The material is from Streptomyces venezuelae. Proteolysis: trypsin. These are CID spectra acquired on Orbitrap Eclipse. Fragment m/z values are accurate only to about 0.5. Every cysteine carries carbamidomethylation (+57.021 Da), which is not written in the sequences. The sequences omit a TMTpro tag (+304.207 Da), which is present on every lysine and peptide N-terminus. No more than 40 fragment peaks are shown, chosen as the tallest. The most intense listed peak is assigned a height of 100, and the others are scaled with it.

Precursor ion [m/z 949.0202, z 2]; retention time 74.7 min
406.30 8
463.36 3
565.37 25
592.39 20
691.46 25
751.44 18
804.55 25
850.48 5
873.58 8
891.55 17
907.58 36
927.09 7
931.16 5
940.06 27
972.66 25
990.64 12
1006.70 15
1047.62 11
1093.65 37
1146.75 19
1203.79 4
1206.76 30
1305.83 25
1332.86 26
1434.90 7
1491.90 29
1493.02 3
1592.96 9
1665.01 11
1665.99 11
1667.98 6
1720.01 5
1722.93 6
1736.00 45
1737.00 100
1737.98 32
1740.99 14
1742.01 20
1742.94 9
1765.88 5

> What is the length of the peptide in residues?
A total of 16 residues.

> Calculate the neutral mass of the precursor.
From (m/z − 1.00728) × 2 we get 1896.026 Da.

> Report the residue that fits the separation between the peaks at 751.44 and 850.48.
The difference is 99.04, which corresponds to valine (V), residue mass 99.07.

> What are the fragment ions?
406.30 = b1, 463.36 = b2, 565.37 = y5, 592.39 = b3, 691.46 = b4, 751.44 = y7, 804.55 = b5, 850.48 = y8, 873.58 = b6-H2O, 891.55 = b6, 907.58 = y9, 940.06 = p-H2O^2, 972.66 = b7-H2O, 990.64 = b7, 1006.70 = y10, 1047.62 = b8, 1093.65 = y11, 1146.75 = b9, 1203.79 = b10, 1206.76 = y12, 1305.83 = y13, 1332.86 = b11, 1434.90 = y14, 1491.90 = y15, 1493.02 = y15 iso1, 1665.99 = b14, 1722.93 = b15

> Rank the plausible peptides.
TGEVLSVGVGEGYLGR
Match probability: 99%